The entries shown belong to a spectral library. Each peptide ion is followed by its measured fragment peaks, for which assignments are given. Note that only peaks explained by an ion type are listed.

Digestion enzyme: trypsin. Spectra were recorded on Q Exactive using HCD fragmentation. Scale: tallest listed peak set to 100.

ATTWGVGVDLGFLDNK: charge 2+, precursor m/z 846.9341
120.081 46.2% immonium F
129.102 47.2% y1-H2O
130.086 13.5% y1-NH3
147.113 20.3% y1
155.081 12.9% b2-H2O
159.092 100.0% immonium W
173.092 11.3% b2
201.123 16.2% int DL-CO
229.118 11.3% int DL
244.108 17.5% int WG
256.129 40.4% b3-H2O
260.139 25.6% int TW-CO
261.155 47.5% y2
272.124 12.2% int GVD
286.139 13.9% int DLG
288.134 24.4% int TW
345.156 19.0% int TWG
376.183 29.3% y3
433.206 12.2% int DLGF
489.267 28.4% y4
636.334 12.6% y5
693.357 31.5% y6
806.439 24.7% y7
921.467 26.6% y8
1077.557 49.8% y10
1176.627 11.4% y11
1177.629 11.5% y11 M+1
1233.648 35.8% y12
Match confidence: 0.99

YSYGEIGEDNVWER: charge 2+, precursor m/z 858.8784
136.076 100.0% immonium Y
159.091 4.5% immonium W
175.119 23.2% y1
187.071 10.0% int GE
193.097 3.4% int YG-CO
215.139 3.7% int EI-CO
221.092 15.9% int YG
223.107 27.3% a2
233.092 5.6% b2-H2O
243.134 3.7% int EI
251.102 19.5% b2
300.155 5.7% int GEI
304.161 7.5% y2
308.123 5.7% int SYG
350.134 22.0% int YGE
396.155 6.9% b3-H2O
437.166 7.5% int SYGE
490.240 13.8% y3
589.308 4.0% y4
600.230 4.3% b5
703.351 21.7% y5
818.377 10.1% y6
947.420 7.3% y7
1004.442 57.8% y8
1117.525 27.3% y9
1246.568 5.0% y10
1247.575 5.3% y10 M+1
1303.591 16.0% y11
1466.656 3.6% y12
Match confidence: 0.99

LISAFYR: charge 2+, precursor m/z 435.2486
86.097 100.0% immonium L/I
112.087 1.3% immonium R-NH3
120.081 11.0% immonium F
131.082 1.7% int SA-CO
136.076 5.5% immonium Y
158.092 2.0% y1-NH3
159.076 1.1% int SA
173.129 1.5% int IS-CO
175.119 8.5% y1
199.180 39.3% a2
201.123 1.3% int IS
227.175 5.9% b2
306.145 3.3% int SAF
321.155 4.4% y2-NH3
338.181 1.1% y2
468.224 1.8% y3-NH3
485.251 2.2% y3
556.288 1.7% y4
643.319 18.6% y5
Match confidence: 0.99

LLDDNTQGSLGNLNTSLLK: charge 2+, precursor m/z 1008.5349
147.113 42.3% y1
183.113 19.5% int SL-H2O
199.180 85.1% a2
201.123 21.5% int SL
216.098 37.7% int NT
227.175 43.0% b2
228.134 16.7% int NL
230.076 15.6% int DN
231.061 14.9% int DD
260.197 40.5% y2
331.125 15.3% int DNT
342.202 29.3% b3
344.143 16.3% int LDD
345.104 26.5% int DDN
373.281 26.6% y3
446.150 22.3% int DDNT
457.229 22.9% b4
458.187 19.6% int LDDN
460.313 40.7% y4
561.360 36.0% y5
571.273 15.4% b5
654.307 15.8% b6-H2O
672.319 16.6% b6
675.402 69.2% y6
788.487 20.9% y7
902.531 26.5% y8
959.552 83.7% y9
1072.638 46.6% y10
1159.670 26.1% y11
1216.690 100.0% y12
1327.726 29.3% y13-NH3
1328.726 35.7% y13-NH3 M+1
1344.749 23.7% y13
1345.754 24.3% y13 M+1
1445.793 18.0% y14
1446.799 18.6% y14 M+1
Match confidence: 0.99